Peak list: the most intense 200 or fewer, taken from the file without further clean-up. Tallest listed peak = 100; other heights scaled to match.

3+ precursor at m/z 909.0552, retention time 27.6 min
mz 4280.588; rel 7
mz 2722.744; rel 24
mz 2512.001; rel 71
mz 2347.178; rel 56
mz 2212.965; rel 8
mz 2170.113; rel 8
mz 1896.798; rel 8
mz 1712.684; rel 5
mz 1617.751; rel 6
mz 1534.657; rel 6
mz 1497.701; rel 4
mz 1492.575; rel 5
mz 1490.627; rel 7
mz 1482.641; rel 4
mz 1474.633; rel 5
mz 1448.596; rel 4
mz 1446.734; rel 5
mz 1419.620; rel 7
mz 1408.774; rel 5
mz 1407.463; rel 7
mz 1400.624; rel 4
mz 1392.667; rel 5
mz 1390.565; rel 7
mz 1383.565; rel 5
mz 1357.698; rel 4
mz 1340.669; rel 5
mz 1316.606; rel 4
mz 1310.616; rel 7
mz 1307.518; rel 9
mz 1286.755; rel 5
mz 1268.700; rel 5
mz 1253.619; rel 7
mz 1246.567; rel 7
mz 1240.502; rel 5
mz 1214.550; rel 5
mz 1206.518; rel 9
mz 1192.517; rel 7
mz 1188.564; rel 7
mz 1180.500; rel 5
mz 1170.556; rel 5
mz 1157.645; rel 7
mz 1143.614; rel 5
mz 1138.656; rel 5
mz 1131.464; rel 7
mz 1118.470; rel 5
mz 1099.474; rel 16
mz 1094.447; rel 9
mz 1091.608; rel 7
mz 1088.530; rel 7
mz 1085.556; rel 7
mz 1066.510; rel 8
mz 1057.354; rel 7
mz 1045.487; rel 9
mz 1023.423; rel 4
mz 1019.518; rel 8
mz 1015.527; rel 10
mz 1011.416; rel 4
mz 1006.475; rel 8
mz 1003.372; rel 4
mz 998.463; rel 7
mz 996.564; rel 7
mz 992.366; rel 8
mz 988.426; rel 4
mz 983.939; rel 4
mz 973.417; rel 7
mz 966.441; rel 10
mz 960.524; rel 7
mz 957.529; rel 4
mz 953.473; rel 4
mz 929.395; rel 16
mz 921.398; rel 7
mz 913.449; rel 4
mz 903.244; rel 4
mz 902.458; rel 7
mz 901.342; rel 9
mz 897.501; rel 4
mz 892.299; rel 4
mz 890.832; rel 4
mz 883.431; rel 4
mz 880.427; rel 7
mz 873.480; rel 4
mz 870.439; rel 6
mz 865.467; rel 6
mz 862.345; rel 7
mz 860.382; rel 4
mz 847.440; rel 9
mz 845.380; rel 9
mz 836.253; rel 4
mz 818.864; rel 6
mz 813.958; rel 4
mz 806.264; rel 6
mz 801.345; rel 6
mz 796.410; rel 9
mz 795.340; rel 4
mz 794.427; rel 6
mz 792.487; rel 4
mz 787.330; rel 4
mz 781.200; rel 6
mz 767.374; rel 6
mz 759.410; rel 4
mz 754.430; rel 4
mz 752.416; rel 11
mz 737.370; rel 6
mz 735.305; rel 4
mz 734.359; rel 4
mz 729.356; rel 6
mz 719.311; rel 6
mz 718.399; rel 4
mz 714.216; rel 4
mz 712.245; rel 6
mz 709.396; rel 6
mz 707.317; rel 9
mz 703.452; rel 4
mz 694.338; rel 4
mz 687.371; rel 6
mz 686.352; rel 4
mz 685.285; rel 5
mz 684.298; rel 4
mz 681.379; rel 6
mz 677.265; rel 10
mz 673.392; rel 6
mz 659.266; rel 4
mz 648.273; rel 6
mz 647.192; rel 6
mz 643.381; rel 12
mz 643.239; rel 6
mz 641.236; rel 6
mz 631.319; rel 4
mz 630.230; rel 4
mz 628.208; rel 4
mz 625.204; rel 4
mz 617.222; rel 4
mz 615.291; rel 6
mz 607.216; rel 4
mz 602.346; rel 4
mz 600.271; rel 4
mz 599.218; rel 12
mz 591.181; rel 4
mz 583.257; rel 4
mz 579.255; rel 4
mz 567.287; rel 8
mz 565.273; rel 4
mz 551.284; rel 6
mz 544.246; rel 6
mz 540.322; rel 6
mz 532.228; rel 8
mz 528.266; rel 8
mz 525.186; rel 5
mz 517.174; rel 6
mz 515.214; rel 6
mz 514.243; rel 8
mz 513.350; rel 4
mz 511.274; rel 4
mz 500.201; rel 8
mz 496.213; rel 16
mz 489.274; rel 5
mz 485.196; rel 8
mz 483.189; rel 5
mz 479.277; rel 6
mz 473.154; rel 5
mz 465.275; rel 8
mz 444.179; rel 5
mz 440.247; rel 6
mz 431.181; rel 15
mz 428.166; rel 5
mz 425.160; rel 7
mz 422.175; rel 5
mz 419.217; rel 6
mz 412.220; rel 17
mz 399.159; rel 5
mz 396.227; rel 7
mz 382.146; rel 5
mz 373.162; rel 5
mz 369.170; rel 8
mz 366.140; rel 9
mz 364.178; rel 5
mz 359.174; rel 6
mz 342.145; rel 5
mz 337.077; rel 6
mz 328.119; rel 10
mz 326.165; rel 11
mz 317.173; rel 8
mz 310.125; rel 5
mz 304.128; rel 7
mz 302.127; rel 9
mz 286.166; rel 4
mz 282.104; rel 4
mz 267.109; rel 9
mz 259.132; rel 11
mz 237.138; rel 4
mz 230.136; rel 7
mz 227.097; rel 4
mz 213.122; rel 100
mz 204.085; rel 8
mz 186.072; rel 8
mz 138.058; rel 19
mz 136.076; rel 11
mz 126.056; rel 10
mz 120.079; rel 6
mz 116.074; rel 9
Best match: IPDPDAKKPEDWDEEMDGEWEPP
P(correct): 0.90
Modifications: none | Matched intensity: 13% | Cleavages seen: 10 of 22 | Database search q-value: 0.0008 | From protein: Calreticulin (CALR, P27797) | Location: 242-264 | Measured neutral mass: 2724.144 Da
Peak identities:
213.12  y2
326.17  b3
737.37  b7
818.86  b14^2
847.44  b8-18
865.47  b8
1094.45  y18^2
1099.47  b19^2
1188.56  b11-18
1192.52  b20^2
1392.67  b12
1896.80  b16

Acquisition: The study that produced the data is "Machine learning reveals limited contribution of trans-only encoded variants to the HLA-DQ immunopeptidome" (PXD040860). Biological source: Homo sapiens. Experimental condition: run type: fraction series; strain: IHW09052; material: HLA-homozygous B lymphoblastoid cells; medium: RPMI with 15% fetal bovine serum and sodium pyruvate; extract: HLA-DQ-bound peptides (SPVL3 antibody affinity eluate); fraction: RP-HPLC fraction 22. Protease digestion: not performed. Mass spectrometer: TripleTOF 5600.